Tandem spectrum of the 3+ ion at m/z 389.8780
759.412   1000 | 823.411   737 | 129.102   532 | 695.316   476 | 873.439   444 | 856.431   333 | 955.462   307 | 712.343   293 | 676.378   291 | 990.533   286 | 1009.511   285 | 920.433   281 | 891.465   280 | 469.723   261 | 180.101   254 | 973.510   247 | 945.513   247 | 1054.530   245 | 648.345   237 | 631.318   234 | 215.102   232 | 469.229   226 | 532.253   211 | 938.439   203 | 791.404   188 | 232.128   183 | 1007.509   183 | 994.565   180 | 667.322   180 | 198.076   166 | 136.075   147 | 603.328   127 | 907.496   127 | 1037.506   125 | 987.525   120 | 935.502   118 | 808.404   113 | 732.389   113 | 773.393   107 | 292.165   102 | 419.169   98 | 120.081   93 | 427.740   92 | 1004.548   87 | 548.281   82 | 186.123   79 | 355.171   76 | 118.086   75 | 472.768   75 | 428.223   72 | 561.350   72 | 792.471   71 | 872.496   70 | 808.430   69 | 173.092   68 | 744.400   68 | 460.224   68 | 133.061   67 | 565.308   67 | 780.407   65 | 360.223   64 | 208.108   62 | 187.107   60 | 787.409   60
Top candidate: IM(ox)DRIYKNV
Confidence: very likely
Chemical formula: C51H86N14O15S | Share of listed intensity explained: 17% | Bond coverage: 7 of 8 | Order not fixed by the main ion series: I5-Y6
Annotation: 118.086 y1+ | 136.075 Y immonium | 215.102 y2-NH3+ | 232.128 y2+ | 360.223 y3+ | 532.253 b4+ | 744.400 b6-CH4SO+ | 780.407 a6+ | 792.471 y6+ | 808.404 b6+ | 872.496 b7-CH4SO+ | 907.496 y7+ | 990.533 y8-CH4SO+ | 1037.506 y8-NH3+ | 1054.530 y8+

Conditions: The study looks for mycobacterial peptides presented by HLA molecules on THP-1 macrophages infected with BCG, to find new tuberculosis vaccine antigens. HLA class I (W6/32) peptides were eluted from infected cells under several conditions (live or heat-killed BCG, with or without IFN-gamma plus anti-IL10, harvested at 1 or 7 days). Each sample was split into two HPLC fraction pools. Recorded for this sample: organism: Homo sapiens infected with Mycobacterium bovis BCG; strain: THP-1; material: macrophage-like cells (PMA-differentiated); treatment: infection with BCG-GFP; extract: HLA class I-bound peptides (W6/32 immunoprecipitation); fraction: pooled odd HPLC fractions. Digestion: none; peptides measured without protease treatment. Data were collected on Orbitrap Fusion Lumos.